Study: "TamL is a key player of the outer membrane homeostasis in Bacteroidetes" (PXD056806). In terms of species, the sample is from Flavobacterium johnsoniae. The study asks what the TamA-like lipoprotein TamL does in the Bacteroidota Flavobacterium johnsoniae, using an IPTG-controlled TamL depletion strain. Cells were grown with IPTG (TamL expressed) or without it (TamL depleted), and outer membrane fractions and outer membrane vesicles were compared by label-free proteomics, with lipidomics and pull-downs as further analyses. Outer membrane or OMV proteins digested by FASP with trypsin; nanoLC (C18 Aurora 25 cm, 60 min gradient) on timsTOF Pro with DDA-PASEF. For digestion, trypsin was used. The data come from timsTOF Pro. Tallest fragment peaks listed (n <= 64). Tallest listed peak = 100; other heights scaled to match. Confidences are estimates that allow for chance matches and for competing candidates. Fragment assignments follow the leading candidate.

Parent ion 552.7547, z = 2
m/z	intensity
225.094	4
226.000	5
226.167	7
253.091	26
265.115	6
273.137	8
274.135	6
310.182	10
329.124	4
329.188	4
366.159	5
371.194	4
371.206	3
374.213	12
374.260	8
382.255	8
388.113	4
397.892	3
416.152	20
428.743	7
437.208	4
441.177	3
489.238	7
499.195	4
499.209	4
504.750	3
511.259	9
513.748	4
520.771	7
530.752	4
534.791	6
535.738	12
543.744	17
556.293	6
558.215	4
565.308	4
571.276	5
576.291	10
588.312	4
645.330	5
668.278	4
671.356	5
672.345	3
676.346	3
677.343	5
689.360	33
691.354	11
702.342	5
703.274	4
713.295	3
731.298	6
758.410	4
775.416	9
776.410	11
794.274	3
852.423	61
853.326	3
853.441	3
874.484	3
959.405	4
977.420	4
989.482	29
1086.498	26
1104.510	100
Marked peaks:
y4: 374.21
y5: 489.24
y6: 588.31
y7: 689.36
y8: 852.42
y9: 989.48
b2: 253.09
b3: 416.15
b6: 731.30
b6^2+: 366.16
y6-NH3: 571.28
y7-H2O: 671.36
b4-H2O: 499.20
b6-H2O: 713.30
a2: 225.09
p-H2O^2+: 543.74
p: 1104.51
Peptide: DHYTVDAAGR [almost certain, 99%]
Mods: none
Precursor error: -4.3 ppm
Cleavages seen: 6 of 9
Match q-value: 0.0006
Precursor neutral mass: 1103.495 Da
Peptide ends: one end was not made by the enzyme
Order taken from the database: A7-R10